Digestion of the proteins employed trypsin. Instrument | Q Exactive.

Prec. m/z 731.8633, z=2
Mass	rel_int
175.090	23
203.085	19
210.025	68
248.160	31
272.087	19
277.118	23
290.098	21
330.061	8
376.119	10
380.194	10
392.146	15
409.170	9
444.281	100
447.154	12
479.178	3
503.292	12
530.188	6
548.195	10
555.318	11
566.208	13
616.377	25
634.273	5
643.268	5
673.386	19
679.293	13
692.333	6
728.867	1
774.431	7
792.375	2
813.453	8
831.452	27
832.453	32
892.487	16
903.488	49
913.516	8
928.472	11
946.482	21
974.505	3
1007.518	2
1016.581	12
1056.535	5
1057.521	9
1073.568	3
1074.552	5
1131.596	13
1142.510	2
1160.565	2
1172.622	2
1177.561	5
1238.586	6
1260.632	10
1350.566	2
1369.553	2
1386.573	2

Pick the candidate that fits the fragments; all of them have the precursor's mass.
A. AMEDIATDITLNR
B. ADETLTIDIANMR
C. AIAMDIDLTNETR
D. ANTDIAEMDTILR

A; AMEDIATDITLNR.

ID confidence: 0.99
Ions assigned:
a2	175.090
b2	203.085
internal MED	376.119
b4	447.154
y4	503.292
y5	616.377
y7	832.453
y8	903.488
y9	1016.581
y10	1131.596
y11	1260.632